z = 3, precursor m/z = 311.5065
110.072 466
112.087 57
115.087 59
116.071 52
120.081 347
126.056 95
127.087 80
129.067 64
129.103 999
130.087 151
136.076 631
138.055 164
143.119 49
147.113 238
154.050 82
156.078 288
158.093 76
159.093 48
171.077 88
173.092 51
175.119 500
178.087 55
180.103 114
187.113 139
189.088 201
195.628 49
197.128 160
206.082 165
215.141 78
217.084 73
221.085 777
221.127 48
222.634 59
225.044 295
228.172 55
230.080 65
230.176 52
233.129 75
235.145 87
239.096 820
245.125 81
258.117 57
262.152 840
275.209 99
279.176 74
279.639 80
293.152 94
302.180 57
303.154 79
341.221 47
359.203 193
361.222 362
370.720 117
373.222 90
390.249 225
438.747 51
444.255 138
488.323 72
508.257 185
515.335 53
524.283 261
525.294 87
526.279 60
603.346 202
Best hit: SEIDNVKK
Estimated confidence: likely, 75%
Other contenders: anything else (long shot, 25%)
Precursor neutral mass: 931.498 Da
Explained peaks:
| m/z | ion |
|---|---|
| 147.113 | y1 |
| 275.209 | y2 |
| 488.323 | y4 |
| 603.346 | y5 |
| 302.180 | y5^2 |
| 217.084 | b2 |
| 129.103 | y1-18 |
| 130.087 | y1-17 |
| 189.088 | a2 |

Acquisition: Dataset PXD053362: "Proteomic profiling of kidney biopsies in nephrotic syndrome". The sample was taken from Homo sapiens. Conditions of this sample: material: laser-microdissected kidney biopsy tissue (FFPE); clinical group: idiopathic nephrotic syndrome. The sample was digested using trypsin. Spectra from Orbitrap Exploris 480, fragmentation method HCD.